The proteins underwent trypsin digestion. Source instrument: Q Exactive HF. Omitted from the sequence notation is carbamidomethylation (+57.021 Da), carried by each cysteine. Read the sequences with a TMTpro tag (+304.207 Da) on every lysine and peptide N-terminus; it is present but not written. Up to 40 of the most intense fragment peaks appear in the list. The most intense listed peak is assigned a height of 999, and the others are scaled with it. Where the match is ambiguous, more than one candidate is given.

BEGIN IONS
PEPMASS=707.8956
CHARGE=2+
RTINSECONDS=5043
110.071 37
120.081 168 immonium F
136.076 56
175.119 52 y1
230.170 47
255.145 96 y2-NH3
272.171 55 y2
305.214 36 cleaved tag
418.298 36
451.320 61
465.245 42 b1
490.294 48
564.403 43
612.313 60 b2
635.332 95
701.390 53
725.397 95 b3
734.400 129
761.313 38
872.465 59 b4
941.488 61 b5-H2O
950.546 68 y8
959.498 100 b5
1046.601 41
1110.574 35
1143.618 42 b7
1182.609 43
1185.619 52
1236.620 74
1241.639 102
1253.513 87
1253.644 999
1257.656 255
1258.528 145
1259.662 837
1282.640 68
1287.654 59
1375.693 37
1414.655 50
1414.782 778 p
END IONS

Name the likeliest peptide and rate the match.
CFLFSIAPR (99%)

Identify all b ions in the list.
b1, b2, b3, b4, b5 and b7.

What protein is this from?
MTOR-associated protein MEAK7 (Meak7, A0ABK0LQB5), residues 395 to 403.

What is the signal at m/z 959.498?
You are looking at b5 at m/z 959.498, which corresponds to the first 5 residues (CFLFS), charge 1+.